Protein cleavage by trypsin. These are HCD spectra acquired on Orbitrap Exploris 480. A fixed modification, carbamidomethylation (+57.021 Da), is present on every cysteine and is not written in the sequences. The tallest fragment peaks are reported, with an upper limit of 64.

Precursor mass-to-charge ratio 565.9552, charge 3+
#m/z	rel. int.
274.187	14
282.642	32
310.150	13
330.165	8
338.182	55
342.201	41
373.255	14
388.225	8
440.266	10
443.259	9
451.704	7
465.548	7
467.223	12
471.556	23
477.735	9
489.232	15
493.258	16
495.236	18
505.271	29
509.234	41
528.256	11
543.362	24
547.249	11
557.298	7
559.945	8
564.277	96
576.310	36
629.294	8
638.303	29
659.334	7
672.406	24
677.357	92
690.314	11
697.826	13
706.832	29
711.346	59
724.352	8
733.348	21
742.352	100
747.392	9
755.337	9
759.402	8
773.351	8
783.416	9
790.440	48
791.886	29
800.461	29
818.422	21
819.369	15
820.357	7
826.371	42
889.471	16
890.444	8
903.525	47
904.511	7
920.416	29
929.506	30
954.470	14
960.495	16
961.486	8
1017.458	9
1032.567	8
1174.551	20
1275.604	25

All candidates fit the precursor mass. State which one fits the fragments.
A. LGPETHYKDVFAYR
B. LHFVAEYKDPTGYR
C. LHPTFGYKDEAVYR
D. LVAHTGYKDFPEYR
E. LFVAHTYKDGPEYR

LVAHTGYKDFPEYR, listed as D. The counts of b and y ions that match are 2 for A, 2 for B, 2 for C, 15 for D and 5 for E.

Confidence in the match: firm
Ions assigned: 742.352 y12^2+, 564.277 y4, 711.346 y5, 338.182 y2, 826.371 y6, 282.642 y4^2+, 706.832 y11^2+, 638.303 y10^2+, 791.886 y13^2+, 1275.604 y10, 471.556 y11^3+, 733.348 y12-H2O^2+, 1174.551 y9, 495.236 y12^3+, 493.258 b9^2+, 954.470 y7, 697.826 y11-H2O^2+, 310.150 int. AHT, 467.223 y3, 547.249 y4-NH3, 528.256 y13^3+, 477.735 y7^2+, 629.294 y10-H2O^2+, 559.945 p-H2O^3+
Looks chimeric with: VELLTAGTTAR [z=2] - 342.201 b3, 505.271 y5, 576.310 y6, 677.357 y7, 790.440 y8, 903.525 y9, 1032.567 y10